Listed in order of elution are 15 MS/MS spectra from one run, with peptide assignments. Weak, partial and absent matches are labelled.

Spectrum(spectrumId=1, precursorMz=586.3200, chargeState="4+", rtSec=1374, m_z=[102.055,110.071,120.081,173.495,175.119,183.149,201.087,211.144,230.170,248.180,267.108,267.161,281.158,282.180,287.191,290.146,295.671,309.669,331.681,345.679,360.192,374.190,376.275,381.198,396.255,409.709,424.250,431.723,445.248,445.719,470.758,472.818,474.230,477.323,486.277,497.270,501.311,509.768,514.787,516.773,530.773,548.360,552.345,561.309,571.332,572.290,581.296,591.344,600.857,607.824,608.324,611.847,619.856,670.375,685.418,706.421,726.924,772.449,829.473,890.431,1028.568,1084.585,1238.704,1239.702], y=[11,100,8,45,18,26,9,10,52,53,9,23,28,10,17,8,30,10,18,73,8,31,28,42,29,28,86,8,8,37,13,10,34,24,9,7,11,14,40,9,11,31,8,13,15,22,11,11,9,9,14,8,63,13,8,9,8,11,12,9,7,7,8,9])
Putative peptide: (tmt)-GHHEAELTPLAQSH(cam)ATK(tmt)
Assignment confidence: very low
Neutral mass: 2341.251 Da
Annotation:
imm. E	102.06
imm. H	110.07
internal PL-CO	183.15
internal EA	201.09
internal PL	211.14
whole tag	230.17
internal HE	267.11
b3++	281.16
internal PLA	282.18
b1	287.19
b4++	345.68
y1	376.28
b5++	381.20
a2	396.26
b2	424.25
b6++	445.72
y6-NH3++	470.76
y2	477.32
internal PLAQS	497.27
y7++	514.79
y3	548.36
b3	561.31
y8++	571.33
y9++	619.86
y10++	670.38
y11++	726.92
y5	829.47
b6	890.43
y7	1028.57
y9	1238.70
y9 isotope	1239.70

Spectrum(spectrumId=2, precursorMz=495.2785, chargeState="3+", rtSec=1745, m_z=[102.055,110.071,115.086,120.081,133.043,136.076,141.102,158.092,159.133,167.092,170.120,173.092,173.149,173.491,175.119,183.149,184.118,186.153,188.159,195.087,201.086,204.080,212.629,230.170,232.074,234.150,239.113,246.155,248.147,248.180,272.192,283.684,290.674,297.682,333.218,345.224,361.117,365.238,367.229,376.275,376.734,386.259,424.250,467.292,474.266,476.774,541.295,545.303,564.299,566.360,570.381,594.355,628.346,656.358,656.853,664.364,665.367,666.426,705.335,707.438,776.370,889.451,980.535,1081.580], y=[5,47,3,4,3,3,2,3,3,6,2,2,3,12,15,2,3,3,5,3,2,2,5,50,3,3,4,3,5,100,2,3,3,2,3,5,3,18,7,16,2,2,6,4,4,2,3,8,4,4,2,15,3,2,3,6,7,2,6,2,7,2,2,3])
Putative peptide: (tmt)-HGAVLAC(cam)AEVAR via the M+1 peak
Assignment confidence: high
Neutral mass: 1482.814 Da (M+1 peak)
Annotation:
imm. E	102.06
imm. H	110.07
imm. C(cam)	133.04
y1-NH3	158.09
y1	175.12
b1++	184.12
b2++	212.63
whole tag	230.17
y2	246.16
b3++	248.15
b4++	297.68
y3	345.22
internal C(cam)AE	361.12
b1	367.23
b2	424.25
a3	467.29
y4	474.27
y5	545.30
a4	566.36
b4	594.36
y6	705.34
b5	707.44
y7	776.37
y8	889.45

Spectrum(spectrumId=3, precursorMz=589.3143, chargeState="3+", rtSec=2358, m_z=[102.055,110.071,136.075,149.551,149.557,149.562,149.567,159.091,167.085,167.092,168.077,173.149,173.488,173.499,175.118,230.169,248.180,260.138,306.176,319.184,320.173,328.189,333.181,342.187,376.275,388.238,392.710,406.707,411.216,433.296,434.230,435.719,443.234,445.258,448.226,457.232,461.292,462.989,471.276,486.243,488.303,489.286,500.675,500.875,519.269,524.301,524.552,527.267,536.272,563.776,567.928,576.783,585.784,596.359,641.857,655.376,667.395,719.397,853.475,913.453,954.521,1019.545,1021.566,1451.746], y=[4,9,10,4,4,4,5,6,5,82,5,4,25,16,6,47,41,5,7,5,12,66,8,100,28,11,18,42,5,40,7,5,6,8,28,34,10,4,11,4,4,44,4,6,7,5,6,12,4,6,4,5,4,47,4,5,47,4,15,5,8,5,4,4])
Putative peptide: (tmt)-ASTH(cam)ETWAYGK(tmt)
Assignment confidence: moderate
Neutral mass: 1764.921 Da
Annotation:
imm. E	102.06
imm. H	110.07
imm. Y	136.08
imm. W	159.09
whole tag	230.17
b4-H2O++	333.18
b4++	342.19
y1	376.28
b2	388.24
b5++	406.71
y2	433.30
b6-H2O++	448.23
b6++	457.23
a3	461.29
b3-H2O	471.28
b3	489.29
b8-H2O++	576.78
b8++	585.78
y3	596.36
y4	667.40
y5	853.48
b6	913.45
y6	954.52

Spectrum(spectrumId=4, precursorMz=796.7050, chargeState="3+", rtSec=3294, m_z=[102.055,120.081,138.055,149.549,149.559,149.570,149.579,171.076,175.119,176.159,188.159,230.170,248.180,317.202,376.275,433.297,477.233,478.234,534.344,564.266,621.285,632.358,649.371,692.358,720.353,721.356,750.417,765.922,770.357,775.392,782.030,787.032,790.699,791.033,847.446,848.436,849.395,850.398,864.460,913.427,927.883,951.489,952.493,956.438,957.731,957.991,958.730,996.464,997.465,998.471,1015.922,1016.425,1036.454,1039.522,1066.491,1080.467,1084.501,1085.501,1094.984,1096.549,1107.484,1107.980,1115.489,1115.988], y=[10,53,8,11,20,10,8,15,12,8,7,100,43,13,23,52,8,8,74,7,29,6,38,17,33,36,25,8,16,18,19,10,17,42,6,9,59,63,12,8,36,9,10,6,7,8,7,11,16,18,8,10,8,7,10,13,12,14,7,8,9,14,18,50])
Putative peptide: unassigned
Neutral mass: 2387.093 Da

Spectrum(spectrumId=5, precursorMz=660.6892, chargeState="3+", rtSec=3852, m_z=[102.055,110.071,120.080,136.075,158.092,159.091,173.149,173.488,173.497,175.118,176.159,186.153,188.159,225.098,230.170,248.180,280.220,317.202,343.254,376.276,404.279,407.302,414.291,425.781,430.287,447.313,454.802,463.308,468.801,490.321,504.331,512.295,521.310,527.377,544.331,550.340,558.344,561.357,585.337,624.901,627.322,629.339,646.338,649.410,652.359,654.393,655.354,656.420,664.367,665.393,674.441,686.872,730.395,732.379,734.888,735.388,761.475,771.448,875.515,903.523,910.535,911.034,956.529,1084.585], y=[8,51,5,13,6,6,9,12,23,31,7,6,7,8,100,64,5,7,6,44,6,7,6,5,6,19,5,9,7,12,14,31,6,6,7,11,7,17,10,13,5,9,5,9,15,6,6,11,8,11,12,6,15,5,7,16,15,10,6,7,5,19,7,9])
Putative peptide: (tmt)-K(tmt)TFTAWC(cam)N(deam)SHLR
Assignment confidence: low
Neutral mass: 1979.046 Da
Annotation:
imm. H	110.07
imm. F	120.08
y1-NH3	158.09
imm. W	159.09
y1	175.12
whole tag	230.17
b4++	468.80
y4	512.30
y5	627.32
b8++	734.89

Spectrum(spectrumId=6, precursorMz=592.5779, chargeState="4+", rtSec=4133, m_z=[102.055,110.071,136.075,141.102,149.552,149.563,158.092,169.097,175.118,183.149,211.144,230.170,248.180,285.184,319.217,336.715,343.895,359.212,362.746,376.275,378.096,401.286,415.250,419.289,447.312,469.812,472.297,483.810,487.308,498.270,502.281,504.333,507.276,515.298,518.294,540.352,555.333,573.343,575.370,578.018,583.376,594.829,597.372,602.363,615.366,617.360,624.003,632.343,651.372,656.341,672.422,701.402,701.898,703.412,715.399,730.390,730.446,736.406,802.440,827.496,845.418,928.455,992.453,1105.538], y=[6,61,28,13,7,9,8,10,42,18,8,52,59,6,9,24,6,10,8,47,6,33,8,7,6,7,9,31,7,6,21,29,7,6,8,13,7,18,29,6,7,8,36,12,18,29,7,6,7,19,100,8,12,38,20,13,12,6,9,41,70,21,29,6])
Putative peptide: (tmt)-ELTYQTEEDRK(tmt)N(deam)ILR
Assignment confidence: low
Alternatives: (tmt)-ELTYQTEEDRK(tmt)N(deam)LLR [low]
Neutral mass: 2366.282 Da
Annotation under the best match:
imm. E	102.06
imm. Y	136.08
y1-NH3	158.09
y1	175.12
whole tag	230.17
y6+++	343.90
b1	359.21
y3	401.29
b2	472.30
b3-H2O	555.33
b3	573.34
b12+++	656.34
y9++	701.90
b4	736.41

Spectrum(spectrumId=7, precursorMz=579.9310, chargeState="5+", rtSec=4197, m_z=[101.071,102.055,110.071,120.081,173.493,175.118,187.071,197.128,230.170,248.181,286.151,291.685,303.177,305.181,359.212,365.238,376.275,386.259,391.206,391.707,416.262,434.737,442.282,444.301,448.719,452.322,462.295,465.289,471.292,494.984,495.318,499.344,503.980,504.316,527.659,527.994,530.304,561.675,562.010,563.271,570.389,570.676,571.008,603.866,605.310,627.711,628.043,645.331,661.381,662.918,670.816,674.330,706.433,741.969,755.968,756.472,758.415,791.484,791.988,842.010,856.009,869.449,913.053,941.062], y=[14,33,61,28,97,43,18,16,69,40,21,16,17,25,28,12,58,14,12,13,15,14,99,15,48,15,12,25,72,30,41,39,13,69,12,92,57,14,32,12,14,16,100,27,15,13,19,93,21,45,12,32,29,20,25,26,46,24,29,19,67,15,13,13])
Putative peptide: (tmt)-K(tmt)K(tmt)H(cam)ADSVAELGEQIDNLQR
Assignment confidence: moderate
Neutral mass: 2894.619 Da
Annotation:
imm. Q	101.07
imm. E	102.06
imm. H	110.07
y1	175.12
internal AD	187.07
whole tag	230.17
y2-NH3	286.15
y2	303.18
y3	416.26
y7-H2O++	434.74
b5+++	442.28
b6+++	471.29
b7+++	504.32
b8+++	527.99
y4	530.30
b9+++	571.01
b11+++	627.71
b11+++ isotope	628.04
y5	645.33
b5++	662.92
b6++	706.43
b7++	755.97
b7++ isotope	756.47
y6	758.42
b8++	791.48
b8++ isotope	791.99
b9++	856.01
y7-NH3	869.45
b11++	941.06

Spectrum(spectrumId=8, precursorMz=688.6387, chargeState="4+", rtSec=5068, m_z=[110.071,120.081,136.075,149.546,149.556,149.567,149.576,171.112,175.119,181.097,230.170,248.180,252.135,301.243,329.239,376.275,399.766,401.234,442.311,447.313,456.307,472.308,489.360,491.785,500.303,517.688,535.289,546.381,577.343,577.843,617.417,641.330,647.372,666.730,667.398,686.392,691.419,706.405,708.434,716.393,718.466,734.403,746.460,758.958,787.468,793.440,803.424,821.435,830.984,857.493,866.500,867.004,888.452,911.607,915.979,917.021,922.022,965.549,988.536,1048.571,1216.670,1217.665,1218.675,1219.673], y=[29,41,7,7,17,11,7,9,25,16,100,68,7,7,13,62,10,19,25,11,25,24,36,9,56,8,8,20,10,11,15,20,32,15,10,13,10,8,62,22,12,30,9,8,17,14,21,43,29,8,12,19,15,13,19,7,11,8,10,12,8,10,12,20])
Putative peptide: (tmt)-GNVFSSPTASGTPNK(tmt)ETAGLK(tmt) via the M+1 peak
Assignment confidence: very high
Neutral mass: 2750.526 Da (M+1 peak)
Annotation:
imm. F	120.08
internal GL	171.11
whole tag	230.17
y1	376.28
b2	401.23
a3	472.31
y2	489.36
b3	500.30
y3	546.38
y4	617.42
b4	647.37
a5	706.41
y9++	708.43
b5-H2O	716.39
y5	718.47
b5	734.40
y10++	758.96
y11++	787.47
a6	793.44
b6-H2O	803.42
b6	821.44
y12++	830.98
y13-H2O++	857.49
y13++	866.50
y13++ isotope	867.00
y14++	917.02
y15++	965.55

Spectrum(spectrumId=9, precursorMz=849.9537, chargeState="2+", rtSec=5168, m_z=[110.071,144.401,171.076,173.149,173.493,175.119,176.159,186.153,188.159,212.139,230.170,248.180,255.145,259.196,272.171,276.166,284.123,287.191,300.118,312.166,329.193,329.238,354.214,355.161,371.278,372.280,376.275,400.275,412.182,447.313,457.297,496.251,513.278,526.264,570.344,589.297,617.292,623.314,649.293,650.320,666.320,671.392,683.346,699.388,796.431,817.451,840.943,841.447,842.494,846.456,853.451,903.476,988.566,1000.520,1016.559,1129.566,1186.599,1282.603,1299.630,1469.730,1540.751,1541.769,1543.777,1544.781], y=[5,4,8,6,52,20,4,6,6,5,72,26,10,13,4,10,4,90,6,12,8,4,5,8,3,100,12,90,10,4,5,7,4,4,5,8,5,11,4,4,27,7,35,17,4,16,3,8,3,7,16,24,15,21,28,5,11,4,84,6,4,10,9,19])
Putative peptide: (tmt)-GIP(ox)GEFGLP(ox)GP(ox)AGPR
Assignment confidence: moderate
Neutral mass: 1697.893 Da
Annotation:
internal P(ox)G	171.08
y1	175.12
whole tag	230.17
y2-NH3	255.15
a1	259.20
y2	272.17
internal P(ox)GP(ox)	284.12
b1	287.19
internal P(ox)GE	300.12
y3-NH3	312.17
y3	329.19
internal P(ox)GP(ox)A	355.16
a2	372.28
b2	400.28
internal P(ox)GP(ox)AG	412.18
y5-NH3	496.25
y5	513.28
b4	570.34
internal P(ox)GEFGL	617.29
y13++	650.32
y7-NH3	666.32
a5	671.39
y7	683.35
b5	699.39
y8	796.43
p-H2O++	840.94
p-NH3++	841.45
b6	846.46
y9	853.45
b7	903.48
a8	988.57
y10	1000.52
b8	1016.56
y11	1129.57
y13-NH3	1282.60
y13	1299.63

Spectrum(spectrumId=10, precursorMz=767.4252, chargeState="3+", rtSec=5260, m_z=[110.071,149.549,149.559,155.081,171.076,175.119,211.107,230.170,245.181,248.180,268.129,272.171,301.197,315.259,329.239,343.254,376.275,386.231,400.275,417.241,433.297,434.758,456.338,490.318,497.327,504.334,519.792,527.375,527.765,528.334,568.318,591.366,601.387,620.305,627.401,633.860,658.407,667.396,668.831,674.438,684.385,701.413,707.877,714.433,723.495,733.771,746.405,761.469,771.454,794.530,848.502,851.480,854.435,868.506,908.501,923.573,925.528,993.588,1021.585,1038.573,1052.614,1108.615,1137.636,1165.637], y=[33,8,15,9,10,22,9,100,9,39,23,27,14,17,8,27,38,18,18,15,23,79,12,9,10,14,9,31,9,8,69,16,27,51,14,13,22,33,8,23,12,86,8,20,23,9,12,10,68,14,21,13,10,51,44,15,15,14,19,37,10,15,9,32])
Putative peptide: (tmt)-IGPP(ox)GPSGISGPP(ox)GPP(ox)GPAGK(tmt)
Assignment confidence: moderate
Neutral mass: 2299.254 Da
Annotation:
internal GP	155.08
internal P(ox)G	171.08
internal PP(ox)	211.11
whole tag	230.17
internal GPP(ox)	268.13
y4++	301.20
a1	315.26
b1	343.25
y1	376.28
y6++	386.23
b2	400.28
y2	433.30
y7++	434.76
b3	497.33
y3	504.33
y9++	519.79
y10++	568.32
y4	601.39
y5	658.41
b5	667.40
y6	771.45
b7	851.48
y7	868.51
b8	908.50
y8	925.53
a9	993.59
b9	1021.59
y9	1038.57
b10	1108.62
a11	1137.64
b11	1165.64

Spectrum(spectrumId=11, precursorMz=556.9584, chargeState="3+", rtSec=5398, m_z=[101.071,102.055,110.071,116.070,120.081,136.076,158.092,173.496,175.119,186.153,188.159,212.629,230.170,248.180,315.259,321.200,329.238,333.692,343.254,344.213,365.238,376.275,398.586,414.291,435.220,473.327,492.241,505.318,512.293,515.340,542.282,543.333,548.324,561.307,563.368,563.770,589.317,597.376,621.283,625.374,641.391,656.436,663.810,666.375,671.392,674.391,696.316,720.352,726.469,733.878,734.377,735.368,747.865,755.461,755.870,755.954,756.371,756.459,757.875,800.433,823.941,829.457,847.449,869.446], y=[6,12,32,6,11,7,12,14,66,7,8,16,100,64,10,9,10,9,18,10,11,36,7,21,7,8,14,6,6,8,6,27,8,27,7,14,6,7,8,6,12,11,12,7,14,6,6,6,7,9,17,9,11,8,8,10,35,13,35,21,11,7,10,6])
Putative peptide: unknown
Neutral mass: 1667.853 Da

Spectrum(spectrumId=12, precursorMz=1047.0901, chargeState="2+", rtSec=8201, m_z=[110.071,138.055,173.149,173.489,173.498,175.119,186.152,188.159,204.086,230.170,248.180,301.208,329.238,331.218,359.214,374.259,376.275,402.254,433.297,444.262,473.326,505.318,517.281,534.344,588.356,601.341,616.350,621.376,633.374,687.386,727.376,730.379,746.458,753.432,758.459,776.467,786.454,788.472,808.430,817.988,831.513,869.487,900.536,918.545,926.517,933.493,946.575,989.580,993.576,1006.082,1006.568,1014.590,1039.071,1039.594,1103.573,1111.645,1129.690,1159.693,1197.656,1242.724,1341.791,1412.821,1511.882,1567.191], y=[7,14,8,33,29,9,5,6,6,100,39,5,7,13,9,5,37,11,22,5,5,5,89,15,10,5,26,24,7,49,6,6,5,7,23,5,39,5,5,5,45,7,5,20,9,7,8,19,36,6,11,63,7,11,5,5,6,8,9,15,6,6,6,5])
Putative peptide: (tmt)-TADVAVM(ox)GLASPLSTGK(tmt) via the M+1 peak
Assignment confidence: very high
Neutral mass: 2092.166 Da (M+1 peak)
Annotation:
whole tag	230.17
b1	331.22
a2	374.26
y1	376.28
b2	402.25
y2	433.30
b3	517.28
y3	534.34
a4	588.36
b4	616.35
y4	621.38
b5	687.39
a6	758.46
b6	786.45
y6	831.51
b7-CH4SO	869.49
y7-H2O	900.54
y7	918.55
b8-CH4SO	926.52
b7	933.49
y8	989.58
p-CH4SO++	1014.59
b9-CH4SO	1039.59
y10	1159.69
y11-CH4SO	1242.72
y12-CH4SO	1341.79
y13-CH4SO	1412.82

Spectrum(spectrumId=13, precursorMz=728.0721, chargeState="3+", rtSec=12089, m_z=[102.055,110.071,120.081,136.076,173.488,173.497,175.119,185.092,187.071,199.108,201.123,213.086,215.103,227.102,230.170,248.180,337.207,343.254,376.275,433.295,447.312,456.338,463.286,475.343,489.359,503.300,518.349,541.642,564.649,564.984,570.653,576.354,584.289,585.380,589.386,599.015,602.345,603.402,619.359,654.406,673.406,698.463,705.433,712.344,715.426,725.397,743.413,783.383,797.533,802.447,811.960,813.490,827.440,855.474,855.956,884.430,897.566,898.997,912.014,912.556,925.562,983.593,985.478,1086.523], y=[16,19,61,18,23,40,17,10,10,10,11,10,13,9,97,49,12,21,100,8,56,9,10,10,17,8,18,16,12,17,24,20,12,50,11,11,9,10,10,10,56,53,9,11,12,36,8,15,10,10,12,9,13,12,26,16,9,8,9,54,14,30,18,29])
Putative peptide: (tmt)-IIEIVDAITTTAQSH(cam)QR
Assignment confidence: moderate
Neutral mass: 2181.194 Da
Annotation:
imm. E	102.06
imm. H	110.07
y1	175.12
whole tag	230.17
b1	343.25
b2	456.34
y4	584.29
b3	585.38
b4	698.46
y5	712.34
y6	783.38
b5	797.53
y7	884.43
b6	912.56
b7	983.59
y8	985.48
y9	1086.52

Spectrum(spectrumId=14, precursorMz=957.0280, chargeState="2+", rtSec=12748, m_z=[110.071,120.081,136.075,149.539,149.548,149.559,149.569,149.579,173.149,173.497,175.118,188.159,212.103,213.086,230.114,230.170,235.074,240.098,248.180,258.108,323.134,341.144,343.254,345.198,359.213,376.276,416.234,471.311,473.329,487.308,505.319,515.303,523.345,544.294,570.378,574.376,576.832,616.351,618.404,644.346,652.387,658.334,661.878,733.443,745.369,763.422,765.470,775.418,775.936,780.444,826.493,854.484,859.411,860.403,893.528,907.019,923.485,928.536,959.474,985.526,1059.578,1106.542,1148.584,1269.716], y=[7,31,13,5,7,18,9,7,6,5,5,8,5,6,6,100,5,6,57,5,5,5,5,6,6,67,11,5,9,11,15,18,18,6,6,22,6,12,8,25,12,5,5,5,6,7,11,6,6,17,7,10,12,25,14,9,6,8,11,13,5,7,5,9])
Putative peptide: (tmt)-GK(succ)EPLMYFIEK(tmt)
Assignment confidence: high
Mass error: -0.4 ppm
Neutral mass: 1912.041 Da
Annotation:
imm. F	120.08
imm. Y	136.08
whole tag	230.17
y1	376.28
a2	487.31
y2	505.32
b2	515.30
a3	616.35
y3	618.40
b3	644.35
y4	765.47
a5	826.49
b5	854.48
y5	928.54
b6	985.53
y6	1059.58
b7	1148.58
y8	1269.72

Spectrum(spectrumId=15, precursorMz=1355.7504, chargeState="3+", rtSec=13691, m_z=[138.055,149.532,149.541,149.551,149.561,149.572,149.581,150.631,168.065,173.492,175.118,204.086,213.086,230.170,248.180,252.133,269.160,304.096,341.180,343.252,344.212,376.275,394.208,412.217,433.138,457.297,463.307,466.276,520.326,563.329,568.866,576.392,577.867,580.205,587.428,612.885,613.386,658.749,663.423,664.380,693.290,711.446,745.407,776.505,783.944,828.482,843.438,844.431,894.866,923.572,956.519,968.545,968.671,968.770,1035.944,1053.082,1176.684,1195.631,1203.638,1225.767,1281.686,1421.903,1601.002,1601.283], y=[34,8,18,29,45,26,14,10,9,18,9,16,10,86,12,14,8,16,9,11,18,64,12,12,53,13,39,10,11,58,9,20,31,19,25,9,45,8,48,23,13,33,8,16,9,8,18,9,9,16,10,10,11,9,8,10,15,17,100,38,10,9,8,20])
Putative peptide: (tmt)-K(tmt)PAAGLSAAPVPTAAAAPSPAGAPLLDFGNDFVPPPPR via the M+1 peak
Assignment confidence: low
Neutral mass: 4064.229 Da (M+1 peak)
Annotation:
y1	175.12
whole tag	230.17
y4	466.28
y5	563.33
b8-H2O++	568.87
b8++	577.87
b1	587.43
b9++	613.39
b11++	711.45
b9	1225.77

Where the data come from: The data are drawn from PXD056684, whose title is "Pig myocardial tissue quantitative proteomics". Species sampled: Sus scrofa domesticus. Sample details: strain: Large White; material: myocardial tissue. Cleavage enzyme: trypsin. Peptides were fragmented with HCD and the spectra were recorded on Orbitrap Fusion.